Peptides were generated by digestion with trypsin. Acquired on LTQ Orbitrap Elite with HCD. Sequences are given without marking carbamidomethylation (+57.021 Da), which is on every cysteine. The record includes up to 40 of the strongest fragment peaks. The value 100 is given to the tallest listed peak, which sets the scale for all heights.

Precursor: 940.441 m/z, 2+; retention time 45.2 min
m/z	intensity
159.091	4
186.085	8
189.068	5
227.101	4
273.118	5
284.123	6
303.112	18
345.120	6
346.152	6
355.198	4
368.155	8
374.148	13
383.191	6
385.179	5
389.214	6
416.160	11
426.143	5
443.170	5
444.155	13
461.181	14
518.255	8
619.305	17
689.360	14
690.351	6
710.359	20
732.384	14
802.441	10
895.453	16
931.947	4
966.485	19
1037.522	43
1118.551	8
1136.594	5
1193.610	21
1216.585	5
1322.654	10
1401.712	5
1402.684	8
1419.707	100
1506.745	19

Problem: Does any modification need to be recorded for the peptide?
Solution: Negative.

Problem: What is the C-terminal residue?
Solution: Lysine, i.e. K.

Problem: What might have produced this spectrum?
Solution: GMNASPEGVAAYLTENAGK (confident)

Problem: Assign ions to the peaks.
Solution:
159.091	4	unknown
186.085	8	int(NA)
189.068	5	b2
227.101	4	int(PE)
273.118	5	int(NAS)
284.123	6	int(PEG)
303.112	18	b3
345.120	6	unknown
346.152	6	a4
355.198	4	unknown
368.155	8	unknown
374.148	13	b4
383.191	6	int(PEGV)
385.179	5	unknown
389.214	6	y4
416.160	11	unknown
426.143	5	unknown
443.170	5	b5-H2O
444.155	13	b5-NH3
461.181	14	b5
518.255	8	y5
619.305	17	y6
689.360	14	unknown
690.351	6	unknown
710.359	20	y14²⁺
732.384	14	y7
802.441	10	unknown
895.453	16	y8
931.947	4	unknown
966.485	19	y9
1037.522	43	y10
1118.551	8	unknown
1136.594	5	y11
1193.610	21	y12
1216.585	5	unknown
1322.654	10	y13
1401.712	5	y14-H2O
1402.684	8	y14-NH3
1419.707	100	y14
1506.745	19	y15

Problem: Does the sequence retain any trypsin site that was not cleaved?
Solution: None.

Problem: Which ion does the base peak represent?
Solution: The ion at m/z 1419.707 is y14, corresponding to the last 14 residues (PEGVAAYLTENAGK), charge 1+.

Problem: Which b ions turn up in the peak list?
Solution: b2, b3, b4 and b5.

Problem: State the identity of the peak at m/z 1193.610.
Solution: The peak at m/z 1193.610 belongs to y12, i.e. the last 12 residues (GVAAYLTENAGK), charge 1+.